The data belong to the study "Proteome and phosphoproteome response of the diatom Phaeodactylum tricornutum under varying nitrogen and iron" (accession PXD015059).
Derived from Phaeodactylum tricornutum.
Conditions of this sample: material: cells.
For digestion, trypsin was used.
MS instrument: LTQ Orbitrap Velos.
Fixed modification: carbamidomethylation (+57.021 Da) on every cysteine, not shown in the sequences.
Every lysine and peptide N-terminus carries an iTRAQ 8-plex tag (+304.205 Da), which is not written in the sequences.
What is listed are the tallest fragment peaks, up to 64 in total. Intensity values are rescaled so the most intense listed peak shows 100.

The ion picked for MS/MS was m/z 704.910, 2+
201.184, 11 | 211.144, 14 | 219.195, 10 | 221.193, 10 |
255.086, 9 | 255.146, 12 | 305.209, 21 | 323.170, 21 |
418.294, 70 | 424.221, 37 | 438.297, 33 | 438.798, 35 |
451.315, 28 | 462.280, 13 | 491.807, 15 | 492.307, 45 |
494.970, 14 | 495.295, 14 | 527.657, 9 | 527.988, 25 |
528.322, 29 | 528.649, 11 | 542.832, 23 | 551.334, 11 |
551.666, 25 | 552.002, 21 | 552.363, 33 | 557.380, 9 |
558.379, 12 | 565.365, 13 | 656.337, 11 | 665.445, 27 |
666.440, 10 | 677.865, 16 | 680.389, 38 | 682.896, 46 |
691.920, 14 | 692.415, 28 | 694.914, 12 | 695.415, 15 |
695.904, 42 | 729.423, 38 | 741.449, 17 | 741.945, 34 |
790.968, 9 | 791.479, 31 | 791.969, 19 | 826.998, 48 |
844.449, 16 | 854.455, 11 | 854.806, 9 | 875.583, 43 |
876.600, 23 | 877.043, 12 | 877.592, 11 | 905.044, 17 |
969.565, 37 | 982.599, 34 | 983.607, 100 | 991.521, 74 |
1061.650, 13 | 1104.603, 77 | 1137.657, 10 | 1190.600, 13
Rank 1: IFDLTAATPR [strong, 90%]
Chemical formula: C57[13C]7H105N16[15N]O18
Monoisotopic mass: 1407.8029 Da
Explained intensity: 21%
From protein: Methyltransferase domain-containing protein (PTTT1_LOCUS3996, A0A8J9X2X1)
Protein positions: 103-112
Organism: Phaeodactylum tricornutum
Observed mass: 1407.805 Da
Order not shown by the fragments: L4-T8, P9-R10
Explained peaks:
y2-NH3	255.146
cleaved tag	305.209
b1	418.294
b2	565.365
b3	680.389
parent-H2O++	695.904
y7	729.423
y8	844.449
y9	991.521
b8	1137.657